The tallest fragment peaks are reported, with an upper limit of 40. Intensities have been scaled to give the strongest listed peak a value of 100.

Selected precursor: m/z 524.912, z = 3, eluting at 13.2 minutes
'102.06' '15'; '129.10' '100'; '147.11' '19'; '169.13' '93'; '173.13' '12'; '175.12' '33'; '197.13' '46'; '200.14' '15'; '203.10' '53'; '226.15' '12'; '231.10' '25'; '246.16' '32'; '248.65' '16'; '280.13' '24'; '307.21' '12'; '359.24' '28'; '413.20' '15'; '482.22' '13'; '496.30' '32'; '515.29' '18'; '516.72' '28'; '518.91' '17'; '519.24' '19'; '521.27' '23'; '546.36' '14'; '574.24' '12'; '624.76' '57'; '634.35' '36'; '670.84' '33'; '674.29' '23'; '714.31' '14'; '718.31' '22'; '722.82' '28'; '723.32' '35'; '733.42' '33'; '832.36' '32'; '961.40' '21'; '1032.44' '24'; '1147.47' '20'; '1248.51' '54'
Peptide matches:
1. KPVTDAENC[Cysteinyl]HLAR, fairly confident, 90%
Mods: cysteinylation on C9; Matched intensity: 65%; Organism: Bos taurus; Residues whose order the peaks leave open: none
Interpreted peaks:
'102.06' '15' = immonium E; '129.10' '100' = unassigned; '147.11' '19' = unassigned; '169.13' '93' = internal-PV-28; '173.13' '12' = unassigned; '175.12' '33' = y1; '197.13' '46' = internal-PV; '200.14' '15' = unassigned; '203.10' '53' = unassigned; '226.15' '12' = b2; '231.10' '25' = unassigned; '246.16' '32' = y2; '248.65' '16' = y4(2+); '280.13' '24' = unassigned; '307.21' '12' = b3-18; '359.24' '28' = y3; '413.20' '15' = internal-PVTD; '482.22' '13' = y12(3+); '496.30' '32' = y4; '515.29' '18' = unassigned; '516.72' '28' = y8(2+); '518.91' '17' = precursor-18(3+); '519.24' '19' = precursor-17(3+); '521.27' '23' = unassigned; '546.36' '14' = unassigned; '574.24' '12' = y9(2+); '624.76' '57' = y10(2+); '634.35' '36' = unassigned; '670.84' '33' = unassigned; '674.29' '23' = y11(2+); '714.31' '14' = y12-17(2+); '718.31' '22' = y5; '722.82' '28' = y12(2+); '723.32' '35' = y12(2+)+i; '733.42' '33' = unassigned; '832.36' '32' = y6; '961.40' '21' = y7; '1032.44' '24' = y8; '1147.47' '20' = y9; '1248.51' '54' = y10

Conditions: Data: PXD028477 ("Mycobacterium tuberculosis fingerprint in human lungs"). Species in the dataset: Homo sapiens and Mycobacterium tuberculosis H37Rv. Experimental condition: material: exhaled breath condensate; extract: total protein, trypsin digest. Protease for the digest: trypsin. Instrument: Q Exactive HF-X.